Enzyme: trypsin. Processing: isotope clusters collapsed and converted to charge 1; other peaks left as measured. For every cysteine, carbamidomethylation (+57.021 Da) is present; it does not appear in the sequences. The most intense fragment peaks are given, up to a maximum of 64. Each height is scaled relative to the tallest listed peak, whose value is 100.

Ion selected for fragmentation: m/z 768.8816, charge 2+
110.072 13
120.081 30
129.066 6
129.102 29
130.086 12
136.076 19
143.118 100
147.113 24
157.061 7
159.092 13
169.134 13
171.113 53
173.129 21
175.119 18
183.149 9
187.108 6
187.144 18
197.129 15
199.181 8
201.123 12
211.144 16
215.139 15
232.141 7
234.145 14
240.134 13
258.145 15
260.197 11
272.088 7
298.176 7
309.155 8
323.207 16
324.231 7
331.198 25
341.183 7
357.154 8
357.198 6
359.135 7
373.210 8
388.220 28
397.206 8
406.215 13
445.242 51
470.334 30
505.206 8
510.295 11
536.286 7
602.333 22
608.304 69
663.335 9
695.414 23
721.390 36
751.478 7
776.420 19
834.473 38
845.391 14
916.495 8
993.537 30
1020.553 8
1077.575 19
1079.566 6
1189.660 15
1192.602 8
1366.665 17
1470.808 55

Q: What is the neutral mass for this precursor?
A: The expression (m/z − 1.00728) × 2 evaluates to 1535.749 Da.

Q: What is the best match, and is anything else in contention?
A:
#1 AVSSDGWLIYGGPSK | 90%

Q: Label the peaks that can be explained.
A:
  143.12 a2
  608.30 y6
  171.11 b2
  445.24 y5
  834.47 y8
  721.39 y7
  129.10 y1-H2O
  388.22 y4
  331.20 y3
  147.11 y1
  1077.58 y10
  136.08 Imm-Y
  1366.67 y13
  258.15 b3
  234.15 y2
  159.09 Imm-W
  240.13 b3-H2O
  130.09 y1-NH3
  1192.60 y11
  1020.55 y9
  359.14 int DGW
  187.11 int VS